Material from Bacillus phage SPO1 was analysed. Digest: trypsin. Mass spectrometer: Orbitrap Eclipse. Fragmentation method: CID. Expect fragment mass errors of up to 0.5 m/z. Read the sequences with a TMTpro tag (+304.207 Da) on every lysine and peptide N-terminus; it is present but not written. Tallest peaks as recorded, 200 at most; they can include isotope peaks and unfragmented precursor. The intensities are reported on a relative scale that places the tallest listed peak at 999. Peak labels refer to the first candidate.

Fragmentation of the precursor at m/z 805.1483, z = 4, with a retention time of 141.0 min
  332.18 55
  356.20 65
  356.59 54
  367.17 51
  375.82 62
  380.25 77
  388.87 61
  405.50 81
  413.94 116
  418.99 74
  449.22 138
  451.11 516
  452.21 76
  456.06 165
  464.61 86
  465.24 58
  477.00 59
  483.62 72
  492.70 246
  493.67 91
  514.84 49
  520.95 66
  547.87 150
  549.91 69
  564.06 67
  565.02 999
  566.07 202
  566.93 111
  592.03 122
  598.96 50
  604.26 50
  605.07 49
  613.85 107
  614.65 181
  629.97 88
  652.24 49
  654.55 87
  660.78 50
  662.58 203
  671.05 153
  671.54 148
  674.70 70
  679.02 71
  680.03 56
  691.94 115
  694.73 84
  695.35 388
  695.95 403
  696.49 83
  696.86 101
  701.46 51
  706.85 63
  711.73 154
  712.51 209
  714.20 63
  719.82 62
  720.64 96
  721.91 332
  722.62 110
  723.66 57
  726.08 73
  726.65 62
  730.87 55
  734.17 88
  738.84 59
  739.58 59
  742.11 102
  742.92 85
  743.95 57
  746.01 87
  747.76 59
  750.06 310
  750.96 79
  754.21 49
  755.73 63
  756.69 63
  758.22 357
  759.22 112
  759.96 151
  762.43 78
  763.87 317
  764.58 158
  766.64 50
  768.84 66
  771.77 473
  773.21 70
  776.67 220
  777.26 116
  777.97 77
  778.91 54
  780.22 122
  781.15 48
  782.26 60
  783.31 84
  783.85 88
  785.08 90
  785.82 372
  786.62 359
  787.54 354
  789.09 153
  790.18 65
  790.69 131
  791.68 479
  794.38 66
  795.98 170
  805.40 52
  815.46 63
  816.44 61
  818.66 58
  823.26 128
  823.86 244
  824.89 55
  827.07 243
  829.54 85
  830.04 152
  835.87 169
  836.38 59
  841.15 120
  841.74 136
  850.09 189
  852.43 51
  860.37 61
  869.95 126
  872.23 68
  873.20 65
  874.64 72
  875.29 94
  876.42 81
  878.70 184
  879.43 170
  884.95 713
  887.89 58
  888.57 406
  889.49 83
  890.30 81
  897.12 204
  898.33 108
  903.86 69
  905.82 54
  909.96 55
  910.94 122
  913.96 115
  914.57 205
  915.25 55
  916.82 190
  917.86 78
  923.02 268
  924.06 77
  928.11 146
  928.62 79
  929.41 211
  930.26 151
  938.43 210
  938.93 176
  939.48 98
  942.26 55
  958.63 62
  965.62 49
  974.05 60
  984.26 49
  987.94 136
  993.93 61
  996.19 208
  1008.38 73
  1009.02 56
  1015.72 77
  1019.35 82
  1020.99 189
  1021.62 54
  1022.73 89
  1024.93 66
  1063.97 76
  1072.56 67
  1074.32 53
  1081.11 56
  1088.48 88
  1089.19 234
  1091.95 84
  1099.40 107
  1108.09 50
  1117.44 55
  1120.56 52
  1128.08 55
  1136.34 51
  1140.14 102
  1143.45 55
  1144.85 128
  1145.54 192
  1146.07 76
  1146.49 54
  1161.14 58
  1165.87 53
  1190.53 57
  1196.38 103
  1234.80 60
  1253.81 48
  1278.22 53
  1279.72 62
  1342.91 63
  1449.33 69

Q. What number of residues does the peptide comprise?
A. It has 23 residues.

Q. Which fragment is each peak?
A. 451.11 (y1+), 452.21 (y1+ 13C), 565.02 (y2+), 566.07 (y2+ 13C), 592.03 (b3+), 679.02 (b4+), 721.91 (y10++), 750.06 (b5+), 750.96 (b5+ 13C), 823.86 (b12++), 827.07 (y4+), 850.09 (y12++), 888.57 (b13++), 897.12 (b6+), 928.11 (y5+), 938.93 (b14++), 984.26 (b7+), 1099.40 (b8+), 1145.54 (b18++)

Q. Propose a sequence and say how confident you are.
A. {"STVSAFSDQYQQETGDQLTDFNK": 0.99}

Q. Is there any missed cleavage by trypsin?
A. Missed sites: 0.

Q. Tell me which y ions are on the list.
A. y1, y2, y4, y5, y10 and y12.

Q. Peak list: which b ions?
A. b3, b4, b5, b6, b7, b8, b12, b13, b14 and b18.

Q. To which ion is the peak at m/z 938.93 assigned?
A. m/z 938.93 is assigned as b14++, that is, the first 14 residues (STVSAFSDQYQQET), charge 2+.